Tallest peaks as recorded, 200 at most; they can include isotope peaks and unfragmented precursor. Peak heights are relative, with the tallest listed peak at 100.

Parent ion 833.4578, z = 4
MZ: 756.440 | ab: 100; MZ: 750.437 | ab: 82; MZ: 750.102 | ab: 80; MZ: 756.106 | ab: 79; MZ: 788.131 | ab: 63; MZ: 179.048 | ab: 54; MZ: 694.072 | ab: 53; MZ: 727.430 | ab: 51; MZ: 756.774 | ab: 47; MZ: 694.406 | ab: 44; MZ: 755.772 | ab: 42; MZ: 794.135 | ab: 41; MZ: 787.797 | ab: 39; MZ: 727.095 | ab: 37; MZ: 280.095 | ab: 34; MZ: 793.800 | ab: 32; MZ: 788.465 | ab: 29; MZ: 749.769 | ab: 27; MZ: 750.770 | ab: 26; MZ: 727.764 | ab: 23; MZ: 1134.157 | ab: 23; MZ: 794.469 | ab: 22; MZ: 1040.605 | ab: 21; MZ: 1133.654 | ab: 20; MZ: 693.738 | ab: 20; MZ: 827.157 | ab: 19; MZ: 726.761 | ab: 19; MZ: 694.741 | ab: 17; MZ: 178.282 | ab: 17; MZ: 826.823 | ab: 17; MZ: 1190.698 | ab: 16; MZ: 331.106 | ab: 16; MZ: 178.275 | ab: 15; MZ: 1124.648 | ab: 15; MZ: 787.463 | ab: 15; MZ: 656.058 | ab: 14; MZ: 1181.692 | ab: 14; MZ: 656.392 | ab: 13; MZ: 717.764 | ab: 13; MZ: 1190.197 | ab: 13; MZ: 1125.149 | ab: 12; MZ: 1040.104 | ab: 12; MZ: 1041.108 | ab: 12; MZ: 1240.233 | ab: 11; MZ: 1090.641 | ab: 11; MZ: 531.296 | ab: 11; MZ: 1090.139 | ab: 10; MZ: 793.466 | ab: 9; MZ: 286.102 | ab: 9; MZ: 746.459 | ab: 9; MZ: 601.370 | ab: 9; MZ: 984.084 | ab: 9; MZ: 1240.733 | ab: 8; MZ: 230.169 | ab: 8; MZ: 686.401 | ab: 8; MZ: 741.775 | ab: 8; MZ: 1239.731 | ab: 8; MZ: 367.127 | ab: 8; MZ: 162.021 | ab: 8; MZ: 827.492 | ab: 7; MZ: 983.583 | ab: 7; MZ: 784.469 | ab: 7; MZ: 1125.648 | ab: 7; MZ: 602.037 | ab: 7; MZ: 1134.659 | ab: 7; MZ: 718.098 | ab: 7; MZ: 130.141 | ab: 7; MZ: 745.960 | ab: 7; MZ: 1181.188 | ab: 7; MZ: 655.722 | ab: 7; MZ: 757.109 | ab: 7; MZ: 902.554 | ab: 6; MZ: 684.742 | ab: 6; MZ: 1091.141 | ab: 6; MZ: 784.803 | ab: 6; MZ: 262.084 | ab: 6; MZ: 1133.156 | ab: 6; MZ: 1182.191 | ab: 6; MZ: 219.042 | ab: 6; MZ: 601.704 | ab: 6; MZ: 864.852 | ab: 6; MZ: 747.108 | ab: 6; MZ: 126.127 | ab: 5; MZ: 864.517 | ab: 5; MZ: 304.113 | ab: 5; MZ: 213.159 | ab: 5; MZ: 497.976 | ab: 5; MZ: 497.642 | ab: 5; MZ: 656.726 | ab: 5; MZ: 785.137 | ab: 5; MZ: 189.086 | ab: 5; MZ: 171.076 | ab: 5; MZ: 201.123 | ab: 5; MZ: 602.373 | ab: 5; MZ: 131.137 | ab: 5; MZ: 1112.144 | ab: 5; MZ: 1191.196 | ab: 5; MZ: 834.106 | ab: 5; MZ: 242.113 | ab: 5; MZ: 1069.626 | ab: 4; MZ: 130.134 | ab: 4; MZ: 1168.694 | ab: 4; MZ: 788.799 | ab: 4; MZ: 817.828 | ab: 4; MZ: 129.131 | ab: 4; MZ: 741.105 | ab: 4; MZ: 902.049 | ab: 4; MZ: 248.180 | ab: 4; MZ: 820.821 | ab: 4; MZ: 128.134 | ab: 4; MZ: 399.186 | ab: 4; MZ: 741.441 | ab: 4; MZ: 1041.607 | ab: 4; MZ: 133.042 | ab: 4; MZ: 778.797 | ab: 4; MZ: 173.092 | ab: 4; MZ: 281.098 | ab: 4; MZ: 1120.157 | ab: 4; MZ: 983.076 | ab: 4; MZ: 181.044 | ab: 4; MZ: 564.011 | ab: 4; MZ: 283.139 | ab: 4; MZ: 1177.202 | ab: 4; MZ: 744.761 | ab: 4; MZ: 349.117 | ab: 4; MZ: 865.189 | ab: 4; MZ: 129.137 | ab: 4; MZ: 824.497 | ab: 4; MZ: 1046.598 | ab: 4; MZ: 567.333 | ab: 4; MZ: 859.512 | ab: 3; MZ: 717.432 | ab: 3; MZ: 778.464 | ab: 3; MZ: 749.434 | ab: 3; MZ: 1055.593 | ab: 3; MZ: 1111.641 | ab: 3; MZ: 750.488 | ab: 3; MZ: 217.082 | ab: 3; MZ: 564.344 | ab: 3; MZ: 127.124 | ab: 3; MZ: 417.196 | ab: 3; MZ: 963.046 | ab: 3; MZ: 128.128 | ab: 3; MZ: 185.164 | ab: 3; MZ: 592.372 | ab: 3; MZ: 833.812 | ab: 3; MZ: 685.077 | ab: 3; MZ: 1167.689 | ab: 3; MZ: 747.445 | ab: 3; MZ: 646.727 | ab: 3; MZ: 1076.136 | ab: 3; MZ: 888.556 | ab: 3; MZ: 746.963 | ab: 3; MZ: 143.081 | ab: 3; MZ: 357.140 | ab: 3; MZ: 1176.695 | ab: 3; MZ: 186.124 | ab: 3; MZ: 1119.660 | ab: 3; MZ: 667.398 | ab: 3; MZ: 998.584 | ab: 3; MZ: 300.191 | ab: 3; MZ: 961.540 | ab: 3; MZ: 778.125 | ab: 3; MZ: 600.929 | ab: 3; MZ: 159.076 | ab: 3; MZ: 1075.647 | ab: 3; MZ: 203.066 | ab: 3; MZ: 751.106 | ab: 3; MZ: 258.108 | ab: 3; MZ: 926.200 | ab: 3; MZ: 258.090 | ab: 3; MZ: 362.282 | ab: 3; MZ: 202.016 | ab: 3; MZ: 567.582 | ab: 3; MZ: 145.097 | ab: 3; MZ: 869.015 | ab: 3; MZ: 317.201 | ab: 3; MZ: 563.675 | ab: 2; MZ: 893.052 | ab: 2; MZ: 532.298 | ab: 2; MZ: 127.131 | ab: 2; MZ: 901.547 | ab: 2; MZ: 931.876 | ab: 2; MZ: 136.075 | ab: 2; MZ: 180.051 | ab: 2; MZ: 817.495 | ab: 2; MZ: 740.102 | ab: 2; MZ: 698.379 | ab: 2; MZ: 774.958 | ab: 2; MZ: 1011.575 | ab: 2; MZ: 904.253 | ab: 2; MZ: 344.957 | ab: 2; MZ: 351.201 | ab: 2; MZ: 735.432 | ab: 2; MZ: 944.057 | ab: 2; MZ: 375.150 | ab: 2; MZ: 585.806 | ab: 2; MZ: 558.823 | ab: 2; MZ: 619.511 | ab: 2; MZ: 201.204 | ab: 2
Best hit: [TMT6plex]-SVDK[TMT6plex]STGK[TMT6plex]PTLYNVSLVLSDTASTC[Carbamidomethyl]
Estimated confidence: very high, 99%
Modified residues: a TMT 6/10/11-plex tag on the N-terminus, a TMT 6/10/11-plex tag on K4, a TMT 6/10/11-plex tag on K8 and carbamidomethylation on C25
Calculated monoisotopic mass: 3329.7997 Da
Matched intensity: 45%
Protein match: Ig-like domain-containing protein (A0A8P0TLC0)
Neutral mass: 3329.802 Da
Cleavage: one end was not made by the enzyme
Explained peaks: b15^3+ M+2 (756.440) | b15^3+ M+1 (756.106) | y1 (179.048) | b14^3+ M+2 (727.430) | b15^3+ M+3 (756.774) | b15^3+ (755.772) | b14^3+ M+1 (727.095) | y2 (280.095) | b14^3+ M+3 (727.764) | b13^2+ M+1 (1040.605) | b7 (1133.654) | b13^3+ (693.738) | b14^3+ (726.761) | b15-NH3^2+ (1124.648) | b12^3+ M+1 (656.058) | b16-NH3^2+ M+1 (1181.692) | b12^3+ M+2 (656.392) | b15-NH3^2+ M+1 (1125.149) | b13^2+ (1040.104) | b13^2+ M+2 (1041.108) | b3 (531.296) | b16^3+ (793.466) | SDT-H2O internal (286.102) | b8^2+ M+1 (746.459) | b11^3+ (601.370) | b12^2+ M+2 (984.084) | intact tag (230.169) | y3 (367.127) | b12^2+ M+1 (983.583) | b15-NH3^2+ M+2 (1125.648) | b11^3+ M+2 (602.037) | b7 M+1 (1134.659) | reporter ion (130.141) | b8^2+ (745.960) | b16-NH3^2+ (1181.188) | b12^3+ (655.722) | b11^2+ M+2 (902.554) | y2-H2O (262.084) | b15^2+ (1133.156) | b16-NH3^2+ M+2 (1182.191) | b11^3+ M+1 (601.704) | reporter ion (126.127) | SDT internal (304.113) | b8^3+ M+1 (497.976) | b8^3+ (497.642) | b12^3+ M+3 (656.726) | b11^3+ M+3 (602.373) | reporter ion (131.137) | reporter ion (130.134) | reporter ion (129.131) | b11^2+ M+1 (902.049) | reporter ion (128.134) | b13^2+ M+3 (1041.607) | imm(C(cam)) (133.042) | y2 M+1 (281.098) | b12^2+ (983.076) | b10^3+ M+1 (564.011) | y3-H2O (349.117) | reporter ion (129.137) | b7^2+ (567.333) | b10^3+ M+2 (564.344) | reporter ion (127.124) | LSDT internal (417.196) | reporter ion (128.128) | b4 (888.556) | b8^2+ M+2 (746.963) | VSL internal (300.191) | b1 (317.201) | b10^3+ (563.675) | b3 M+1 (532.298) | reporter ion (127.131) | b11^2+ (901.547) | imm(Y) (136.075) | y1 M+1 (180.051) | SDTA internal (375.150) | b7-NH3^2+ (558.823)

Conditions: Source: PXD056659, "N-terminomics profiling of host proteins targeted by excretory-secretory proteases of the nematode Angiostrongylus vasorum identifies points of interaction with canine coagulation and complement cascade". The study covers Canis lupus familiaris and Angiostrongylus vasorum. Conditions of this sample: material: serum; health: healthy; tmt channels: Angiostrongylus vasorum ESP-treated and PBS control, 5 dogs each; extract: post-polymer N-terminal peptides (TAILS). The digestion used trypsin. MS2 spectra: HCD, acquired on Orbitrap Fusion Lumos.